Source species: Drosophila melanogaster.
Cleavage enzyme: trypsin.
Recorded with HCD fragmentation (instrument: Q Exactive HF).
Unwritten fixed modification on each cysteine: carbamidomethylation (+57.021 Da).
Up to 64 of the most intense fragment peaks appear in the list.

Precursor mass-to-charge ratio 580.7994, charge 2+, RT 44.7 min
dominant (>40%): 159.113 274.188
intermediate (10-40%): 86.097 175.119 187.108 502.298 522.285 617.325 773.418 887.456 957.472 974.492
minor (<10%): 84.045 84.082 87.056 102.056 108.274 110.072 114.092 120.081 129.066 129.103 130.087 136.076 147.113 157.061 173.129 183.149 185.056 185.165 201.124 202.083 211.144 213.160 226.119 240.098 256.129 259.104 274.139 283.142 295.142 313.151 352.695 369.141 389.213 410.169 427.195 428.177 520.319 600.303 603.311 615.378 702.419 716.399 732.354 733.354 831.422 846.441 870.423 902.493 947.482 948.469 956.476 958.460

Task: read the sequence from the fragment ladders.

The neutral mass calculated from the precursor m/z 580.7994 and charge 2+ is 1159.584 Da.

y ladder (C-terminus first), start = water + proton (19.018):
y1 175.119: +156.101 = R
y2 274.188: +99.069 = V
y3 389.213: +115.025 = D
y4 502.298: +113.085 = L/I
y5 617.325: +115.027 = D
y6 716.399: +99.074 = V
y7 773.418: +57.019 = G
y8 887.456: +114.038 = N
y9 974.492: +87.036 = S
Last y ion to MH+: 186.10 = maybe S + V; order not shown

The b ladder begins at 1.007 (a proton) and is read from the N-terminus:
b2 187.108: +186.101 = maybe S + V; order not shown
b3 274.139: +87.031 = S

From these steps alone: (186.101 Da)SNGVDLDVR. L stands for leucine or isoleucine, which have the same mass.

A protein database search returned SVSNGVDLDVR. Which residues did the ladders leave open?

SV weighs 186.100, for the gap of 186.101.
Whole peptide: calculated 1159.583 Da, measured 1159.584.

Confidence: confident, 99%
Interpreted peaks: 159.113 = a2; 274.188 = y2; 974.492 = y9; 617.325 = y5; 187.108 = b2; 773.418 = y7; 86.097 = imm(L/I); 175.119 = y1; 502.298 = y4; 887.456 = y8; 957.472 = y9-NH3; 202.083 = int. SN; 716.399 = y6; 389.213 = y3; 259.104 = int. SNG; 87.056 = imm(N); 870.423 = y8-NH3; 428.177 = b5-NH3; 956.476 = y9-H2O; 274.139 = b3; 256.129 = b3-H2O; 600.303 = y5-NH3; 427.195 = b5-H2O